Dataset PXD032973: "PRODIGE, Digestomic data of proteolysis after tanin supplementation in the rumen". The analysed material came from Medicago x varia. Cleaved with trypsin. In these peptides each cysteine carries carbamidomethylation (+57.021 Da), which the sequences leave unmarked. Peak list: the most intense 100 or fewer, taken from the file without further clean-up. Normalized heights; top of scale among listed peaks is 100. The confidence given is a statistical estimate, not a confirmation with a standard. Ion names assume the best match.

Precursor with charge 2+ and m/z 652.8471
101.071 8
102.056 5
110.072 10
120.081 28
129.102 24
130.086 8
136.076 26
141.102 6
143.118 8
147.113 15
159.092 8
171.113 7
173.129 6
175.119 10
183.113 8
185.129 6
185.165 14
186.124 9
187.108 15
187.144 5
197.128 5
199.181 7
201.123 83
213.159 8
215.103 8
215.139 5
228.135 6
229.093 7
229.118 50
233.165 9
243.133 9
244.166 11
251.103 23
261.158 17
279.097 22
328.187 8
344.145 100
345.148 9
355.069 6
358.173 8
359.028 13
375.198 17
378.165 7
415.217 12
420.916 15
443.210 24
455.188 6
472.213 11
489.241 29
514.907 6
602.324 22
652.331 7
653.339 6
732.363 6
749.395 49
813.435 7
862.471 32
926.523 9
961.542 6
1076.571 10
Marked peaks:
m/z 147.11: y1 +K
m/z 261.16: y2 +N
m/z 375.20: y3 +N
m/z 489.24: y4 +N
m/z 602.32: y5 +I
m/z 749.40: y6 +F
m/z 862.47: y7 +I
m/z 961.54: y8 +V
m/z 1076.57: y9 +D
m/z 229.12: b2 +DL
m/z 344.15: b3 +D
m/z 443.21: b4 +V
m/z 129.10: y1-H2O
m/z 130.09: y1-NH3
m/z 358.17: y3-NH3
m/z 472.21: y4-NH3
m/z 732.36: y6-NH3
m/z 201.12: a2
m/z 415.22: a4
m/z 185.17: internal VI-CO
m/z 187.11: internal DV-CO
m/z 213.16: internal VI
m/z 215.10: internal DV
m/z 228.14: internal IN
m/z 229.09: internal NN
m/z 328.19: internal LDV
m/z 120.08: Imm-F
m/z 345.15: b3 M+1
Shortlist: {"DLDVIFINNNK": "99%"}
Mods: none | Chemical formula: C58H93N15O19 | Theoretical neutral mass: 1303.6772 Da | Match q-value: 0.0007 | Order taken from the database: D1-L2